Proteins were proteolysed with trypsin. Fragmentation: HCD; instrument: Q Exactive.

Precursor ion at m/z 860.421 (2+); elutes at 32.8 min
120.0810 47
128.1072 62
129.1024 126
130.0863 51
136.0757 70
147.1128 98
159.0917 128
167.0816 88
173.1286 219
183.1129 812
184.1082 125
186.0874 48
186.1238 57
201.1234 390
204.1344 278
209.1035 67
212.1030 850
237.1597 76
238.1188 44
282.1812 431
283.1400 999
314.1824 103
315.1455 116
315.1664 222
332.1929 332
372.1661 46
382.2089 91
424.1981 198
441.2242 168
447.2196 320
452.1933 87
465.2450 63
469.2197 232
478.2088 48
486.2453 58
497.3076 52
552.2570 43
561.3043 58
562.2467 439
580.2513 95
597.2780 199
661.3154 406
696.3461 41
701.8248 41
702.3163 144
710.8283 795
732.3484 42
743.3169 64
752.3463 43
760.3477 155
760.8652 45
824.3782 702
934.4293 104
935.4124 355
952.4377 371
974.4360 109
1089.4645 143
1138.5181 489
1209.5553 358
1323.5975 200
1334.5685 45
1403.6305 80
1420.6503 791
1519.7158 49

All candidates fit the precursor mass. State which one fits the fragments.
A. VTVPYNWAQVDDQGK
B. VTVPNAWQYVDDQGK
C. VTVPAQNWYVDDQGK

The answer is B. Matched fragment ions of the b and y series: 12 for A, 15 for B and 13 for C.

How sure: firm
Interpreted peaks: 283.1400 is int PNA | 212.1030 is int PN | 183.1129 is b2-H2O | 710.8283 is y12^2 | 1420.6503 is y12 | 824.3782 is y7 | 1138.5181 is y9 | 562.2467 is y5 | 282.1812 is b3-H2O | 661.3154 is y6 | 201.1234 is b2 | 952.4377 is y8 | 1209.5553 is y10 | 935.4124 is y8-NH3 | 332.1929 is y3 | 447.2196 is y4 | 204.1344 is y2 | 469.2197 is int PNAW | 315.1664 is y3-NH3 | 173.1286 is a2 | 1323.5975 is y11 | 597.2780 is int PNAWQ | 702.3163 is y12-NH3^2 | 159.0917 is W immonium | 129.1024 is y1-H2O | 184.1082 is int PN-CO | 315.1455 is int WQ | 934.4293 is y8-H2O | 314.1824 is y3-H2O | 147.1128 is y1 | 382.2089 is int VPNA | 1403.6305 is y12-NH3 | 136.0757 is Y immonium | 186.1238 is y2-H2O | 130.0863 is y1-NH3 | 1519.7158 is y13 | 478.2088 is int WQY | 186.0874 is int NA | 372.1661 is int NAW | 701.8248 is y12-H2O^2